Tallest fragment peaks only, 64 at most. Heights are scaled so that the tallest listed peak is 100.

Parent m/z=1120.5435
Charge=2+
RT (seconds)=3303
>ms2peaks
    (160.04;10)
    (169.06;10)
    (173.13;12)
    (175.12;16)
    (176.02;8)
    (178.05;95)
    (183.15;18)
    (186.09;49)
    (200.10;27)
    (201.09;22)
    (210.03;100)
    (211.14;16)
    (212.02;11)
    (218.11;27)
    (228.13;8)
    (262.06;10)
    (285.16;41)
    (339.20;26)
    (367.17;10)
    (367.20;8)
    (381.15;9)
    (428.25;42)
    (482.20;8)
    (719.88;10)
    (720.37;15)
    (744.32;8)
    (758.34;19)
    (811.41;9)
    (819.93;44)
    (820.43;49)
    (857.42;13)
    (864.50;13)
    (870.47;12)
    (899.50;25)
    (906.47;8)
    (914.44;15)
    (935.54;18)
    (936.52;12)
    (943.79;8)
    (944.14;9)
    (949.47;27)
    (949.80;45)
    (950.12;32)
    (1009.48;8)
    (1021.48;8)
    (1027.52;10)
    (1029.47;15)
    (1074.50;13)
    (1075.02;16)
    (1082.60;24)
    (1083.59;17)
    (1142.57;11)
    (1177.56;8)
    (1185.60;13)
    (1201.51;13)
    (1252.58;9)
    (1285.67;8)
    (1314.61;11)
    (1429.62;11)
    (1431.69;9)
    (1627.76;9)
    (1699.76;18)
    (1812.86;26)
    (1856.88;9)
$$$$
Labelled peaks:
169.06 → b2-NH3
186.09 → b2
200.10 → y2-H2O
201.09 → y2-NH3
218.11 → y2
285.16 → b3
339.20 → internal PIQ
381.15 → internal HQD
428.25 → y4
482.20 → internal THQD
1185.60 → y10
1699.76 → b16
1812.86 → b17
1856.88 → y17
Peptide call: GQVVDGDN[+0.9840]GIVYTHQDIPIQA (0.80) or another sequence or form (0.20)

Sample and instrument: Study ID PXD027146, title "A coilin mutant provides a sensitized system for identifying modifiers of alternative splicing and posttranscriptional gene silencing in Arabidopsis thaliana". The specimen is from Arabidopsis thaliana. Sample details: strain: Col-0; material: seedlings; time: 2 weeks old. Peptides were generated by digestion with trypsin. The spectra come from Q Exactive, and fragmentation was by HCD.